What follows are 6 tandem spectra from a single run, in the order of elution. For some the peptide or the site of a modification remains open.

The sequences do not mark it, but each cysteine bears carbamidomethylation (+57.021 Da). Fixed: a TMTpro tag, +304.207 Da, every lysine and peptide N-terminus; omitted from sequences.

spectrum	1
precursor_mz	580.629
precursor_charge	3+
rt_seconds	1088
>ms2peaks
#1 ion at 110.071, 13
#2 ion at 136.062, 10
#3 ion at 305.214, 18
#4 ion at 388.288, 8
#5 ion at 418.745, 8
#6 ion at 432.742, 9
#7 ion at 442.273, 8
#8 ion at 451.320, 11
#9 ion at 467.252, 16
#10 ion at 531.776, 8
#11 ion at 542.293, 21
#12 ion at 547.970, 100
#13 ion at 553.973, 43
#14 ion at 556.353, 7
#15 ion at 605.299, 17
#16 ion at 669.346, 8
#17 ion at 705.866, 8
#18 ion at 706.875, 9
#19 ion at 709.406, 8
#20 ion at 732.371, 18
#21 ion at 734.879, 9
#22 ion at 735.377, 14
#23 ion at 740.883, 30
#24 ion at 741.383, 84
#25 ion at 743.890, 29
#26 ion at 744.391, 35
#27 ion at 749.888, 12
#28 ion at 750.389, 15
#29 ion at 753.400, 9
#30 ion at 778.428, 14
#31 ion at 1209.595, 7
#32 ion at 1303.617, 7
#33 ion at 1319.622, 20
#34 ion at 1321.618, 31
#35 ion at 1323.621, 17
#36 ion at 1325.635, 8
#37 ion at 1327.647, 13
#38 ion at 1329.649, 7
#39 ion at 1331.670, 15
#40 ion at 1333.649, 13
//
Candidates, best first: {"HRHES(ph)EEK": 0.99}
Modified residues: phosphorylation on S5 | Explained intensity: 28% | From protein: Probable E3 ubiquitin-protein ligase HERC1 (HERC1, Q15751) | Position in protein: 2418-2425 | Measured neutral mass: 1738.865 Da
Peaks accounted for:
110.07: H immonium
305.21: intact tag
432.74: b4^2+
442.27: b1
451.32: y1
467.25: b5-98^2+
531.78: b6-98^2+
547.97: parent-98^3+
709.41: y3
778.43: y4-98

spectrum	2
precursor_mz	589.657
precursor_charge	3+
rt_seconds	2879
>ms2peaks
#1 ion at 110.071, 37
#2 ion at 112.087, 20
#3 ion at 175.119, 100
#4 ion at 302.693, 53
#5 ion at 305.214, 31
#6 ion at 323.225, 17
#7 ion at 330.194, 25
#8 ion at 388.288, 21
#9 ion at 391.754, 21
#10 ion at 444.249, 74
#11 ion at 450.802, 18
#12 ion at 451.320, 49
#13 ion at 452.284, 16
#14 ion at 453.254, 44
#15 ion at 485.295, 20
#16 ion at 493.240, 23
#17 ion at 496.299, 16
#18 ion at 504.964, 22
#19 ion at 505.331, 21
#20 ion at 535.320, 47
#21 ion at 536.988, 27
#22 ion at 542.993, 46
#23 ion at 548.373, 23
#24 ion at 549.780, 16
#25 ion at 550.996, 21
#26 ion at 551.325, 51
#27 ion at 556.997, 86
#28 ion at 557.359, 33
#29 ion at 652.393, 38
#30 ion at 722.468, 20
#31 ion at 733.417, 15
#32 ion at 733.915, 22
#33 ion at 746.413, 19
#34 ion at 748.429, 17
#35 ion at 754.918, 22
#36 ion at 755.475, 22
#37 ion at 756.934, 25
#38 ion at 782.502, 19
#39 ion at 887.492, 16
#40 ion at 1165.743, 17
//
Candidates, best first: {"RES(ph)LDILAPGRR": 0.90}
Modified residues: phosphorylation on S3 | Explained intensity: 40% | From protein: Pleckstrin homology domain-containing family G member 5 (PLEKHG5, O94827) | Position in protein: 191-202 | Measured neutral mass: 1765.949 Da
Peaks accounted for:
112.09: R-17 immonium
175.12: y1
305.21: intact tag
330.19: b3-98^2+
391.75: y7^2+
444.25: b5-98^2+
485.30: y4
493.24: b5^2+
549.78: b6^2+
557.00: parent-98^3+
652.39: y6-17
782.50: y7
887.49: b5-98

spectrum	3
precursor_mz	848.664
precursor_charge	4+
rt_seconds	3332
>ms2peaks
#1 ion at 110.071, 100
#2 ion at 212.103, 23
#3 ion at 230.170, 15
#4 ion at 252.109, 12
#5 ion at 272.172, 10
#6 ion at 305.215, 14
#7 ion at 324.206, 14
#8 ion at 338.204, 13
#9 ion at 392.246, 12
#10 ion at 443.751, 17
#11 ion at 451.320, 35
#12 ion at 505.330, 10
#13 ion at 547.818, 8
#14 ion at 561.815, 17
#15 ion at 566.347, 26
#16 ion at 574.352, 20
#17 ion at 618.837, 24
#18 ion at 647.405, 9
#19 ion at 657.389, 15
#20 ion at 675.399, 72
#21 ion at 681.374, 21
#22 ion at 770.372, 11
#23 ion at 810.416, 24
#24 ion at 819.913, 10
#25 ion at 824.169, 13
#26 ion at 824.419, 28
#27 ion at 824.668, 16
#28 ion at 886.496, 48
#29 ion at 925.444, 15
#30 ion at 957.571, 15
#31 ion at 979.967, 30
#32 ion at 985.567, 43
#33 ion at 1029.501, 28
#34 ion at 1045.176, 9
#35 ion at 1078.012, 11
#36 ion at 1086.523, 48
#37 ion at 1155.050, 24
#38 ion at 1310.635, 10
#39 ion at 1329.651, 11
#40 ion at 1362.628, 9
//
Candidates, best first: {"SLS(ph)TPNVHNVSSSRPDLSGFDEDDK": 0.80, "SLST(ph)PNVHNVSSSRPDLSGFDEDDK": 0.20}
Too few site-determining ions to place the modification firmly.
From protein: Kinesin-like protein KIF13A (KIF13A, Q9H1H9) | Position in protein: 1382-1406 | Measured neutral mass: 3390.627 Da
Peaks accounted for under the best match:
110.07: H immonium
212.10: internal PN
252.11: internal HN
305.22: intact tag
392.25: b1
451.32: y1
505.33: b2
561.82: b8-98^2+
566.35: y2
574.35: b3-98
618.84: b9-98^2+
675.40: b4-98
681.37: y3
770.37: y18^3+
810.42: y4
824.17: parent-98^4+
824.42: parent-98^4+ isotope
824.67: parent-98^4+ 2nd isotope
886.50: b6-98
925.44: y5
979.97: y15^2+
985.57: b7-98
1029.50: y16^2+
1078.01: y17-17^2+
1086.52: y17^2+
1155.05: y18^2+
1329.65: y9

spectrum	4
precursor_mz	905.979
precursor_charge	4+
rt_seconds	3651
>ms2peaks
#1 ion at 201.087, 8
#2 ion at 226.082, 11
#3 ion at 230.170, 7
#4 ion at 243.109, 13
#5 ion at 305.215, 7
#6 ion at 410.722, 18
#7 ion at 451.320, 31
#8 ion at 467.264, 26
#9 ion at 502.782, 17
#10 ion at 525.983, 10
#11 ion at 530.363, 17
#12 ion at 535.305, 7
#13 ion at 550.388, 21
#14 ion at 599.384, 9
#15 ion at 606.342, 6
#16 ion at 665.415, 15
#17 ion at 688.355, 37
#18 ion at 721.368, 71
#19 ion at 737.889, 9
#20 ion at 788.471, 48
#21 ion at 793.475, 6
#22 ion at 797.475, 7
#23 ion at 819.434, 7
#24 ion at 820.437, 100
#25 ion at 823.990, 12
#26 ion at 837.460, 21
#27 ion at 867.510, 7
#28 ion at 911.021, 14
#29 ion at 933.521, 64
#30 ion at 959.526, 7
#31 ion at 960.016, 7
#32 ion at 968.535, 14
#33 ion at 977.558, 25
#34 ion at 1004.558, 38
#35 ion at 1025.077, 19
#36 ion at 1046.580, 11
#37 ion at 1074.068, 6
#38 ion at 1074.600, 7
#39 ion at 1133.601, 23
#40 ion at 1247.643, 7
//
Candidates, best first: {"TEADVLAENQVLDSSAPKS(ph)PSQDVK": 0.98}
Modified residues: phosphorylation on S19 | Explained intensity: 78% | From protein: FMR1-interacting protein NUFIP1 (NUFIP1, Q9UHK0) | Position in protein: 385-409 | Measured neutral mass: 3619.887 Da
Peaks accounted for:
201.09: internal EA
243.11: internal NQ
305.22: intact tag
451.32: y1
530.36: internal PK
535.31: b2
550.39: y2
606.34: b3
665.42: y3
721.37: b4
788.47: y9-98^2+
793.48: y4
820.44: b5
823.99: y10-98^2+
837.46: y9^2+
867.51: y11-98^2+
911.02: y12-98^2+
933.52: b6
960.02: y12^2+
968.54: y13-98^2+
977.56: y6
1004.56: b7
1025.08: y14-98^2+
1046.58: y7-98
1074.07: y14^2+
1133.60: b8
1247.64: b9

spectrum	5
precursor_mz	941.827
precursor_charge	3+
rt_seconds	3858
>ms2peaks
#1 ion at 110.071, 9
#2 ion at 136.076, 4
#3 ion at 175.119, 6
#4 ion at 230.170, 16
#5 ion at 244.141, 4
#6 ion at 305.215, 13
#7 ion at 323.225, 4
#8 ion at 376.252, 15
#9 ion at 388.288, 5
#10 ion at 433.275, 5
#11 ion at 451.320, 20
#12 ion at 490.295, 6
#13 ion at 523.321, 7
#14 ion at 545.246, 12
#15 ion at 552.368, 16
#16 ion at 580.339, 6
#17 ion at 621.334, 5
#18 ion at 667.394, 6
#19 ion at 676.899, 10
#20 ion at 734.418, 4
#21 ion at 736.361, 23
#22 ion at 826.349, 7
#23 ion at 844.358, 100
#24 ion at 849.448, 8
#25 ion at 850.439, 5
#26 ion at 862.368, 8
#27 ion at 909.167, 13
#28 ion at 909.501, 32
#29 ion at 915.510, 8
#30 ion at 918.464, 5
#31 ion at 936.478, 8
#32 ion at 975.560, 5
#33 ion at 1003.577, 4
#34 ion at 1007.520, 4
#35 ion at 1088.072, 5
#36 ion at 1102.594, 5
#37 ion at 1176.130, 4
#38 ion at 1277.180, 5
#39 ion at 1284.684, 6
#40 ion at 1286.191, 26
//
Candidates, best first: {"AFGPGLQGGSAGS(ph)PARFTIDTK": 0.60, "AFGPGLQGGS(ph)AGSPARFTIDTK": 0.25}
Too few site-determining ions to place the modification firmly.
From protein: Filamin-A (FLNA, P21333) | Position in protein: 1072-1093 | Measured neutral mass: 2822.459 Da
Peaks accounted for under the best match:
305.22: intact tag
376.25: b1
451.32: y1
523.32: b2
552.37: y2
580.34: b3
667.39: y3
676.90: y9^2+
734.42: b5
909.17: parent-98^3+
909.50: parent-98^3+ isotope
975.56: b7

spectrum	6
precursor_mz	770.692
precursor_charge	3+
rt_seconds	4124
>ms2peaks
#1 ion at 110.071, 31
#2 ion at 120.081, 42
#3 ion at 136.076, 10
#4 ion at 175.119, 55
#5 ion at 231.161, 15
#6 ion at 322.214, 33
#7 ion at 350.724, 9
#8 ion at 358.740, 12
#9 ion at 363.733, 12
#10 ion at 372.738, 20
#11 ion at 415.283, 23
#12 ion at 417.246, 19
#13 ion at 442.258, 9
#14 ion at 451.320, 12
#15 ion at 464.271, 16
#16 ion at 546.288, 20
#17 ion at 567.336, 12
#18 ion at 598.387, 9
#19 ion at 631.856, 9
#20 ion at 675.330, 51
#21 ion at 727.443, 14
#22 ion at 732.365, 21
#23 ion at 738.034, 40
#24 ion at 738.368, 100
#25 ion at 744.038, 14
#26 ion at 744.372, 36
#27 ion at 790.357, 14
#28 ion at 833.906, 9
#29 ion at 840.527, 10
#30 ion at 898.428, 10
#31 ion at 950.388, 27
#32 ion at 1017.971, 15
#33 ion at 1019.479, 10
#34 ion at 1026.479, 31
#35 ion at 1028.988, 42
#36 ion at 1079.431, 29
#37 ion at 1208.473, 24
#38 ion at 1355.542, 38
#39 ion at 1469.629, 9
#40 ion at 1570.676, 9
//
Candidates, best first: {"RLS(ph)TIFEECDEELER": 0.95}
Modified residues: phosphorylation on S3 | Explained intensity: 62% | From protein: Sickle tail protein homolog (KIAA1217, Q5T5P2) | Position in protein: 1459-1473 | Measured neutral mass: 2309.054 Da
Peaks accounted for:
120.08: F immonium
175.12: y1
231.16: b1^2+
322.21: b3-98^2+
372.74: b4-98^2+
417.25: y3
546.29: y4
567.34: b7-98^2+
631.86: b8-98^2+
675.33: y5
738.03: parent-98^3+
738.37: parent-98^3+ isotope
790.36: y6
833.91: b11-98^2+
898.43: b12-98^2+
950.39: y7
1079.43: y8
1208.47: y9
1355.54: y10

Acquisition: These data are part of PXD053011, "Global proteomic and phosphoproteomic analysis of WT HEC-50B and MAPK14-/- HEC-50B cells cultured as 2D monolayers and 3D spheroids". Origin (species): Homo sapiens. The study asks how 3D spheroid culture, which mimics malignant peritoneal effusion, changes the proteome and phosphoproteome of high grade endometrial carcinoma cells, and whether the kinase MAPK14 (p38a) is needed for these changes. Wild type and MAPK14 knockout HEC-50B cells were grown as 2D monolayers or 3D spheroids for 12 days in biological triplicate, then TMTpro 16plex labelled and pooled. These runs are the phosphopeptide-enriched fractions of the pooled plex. Recorded for this sample: strain: HEC-50B; material: cells; time: 12 days culture; extract: phosphopeptides (Fe-NTA enrichment); mixed conditions: wild type and MAPK14 knockout, 2D monolayer and 3D spheroid; fraction: 2. Protease for the digest: trypsin. Recorded with HCD fragmentation (instrument: Orbitrap Exploris 480).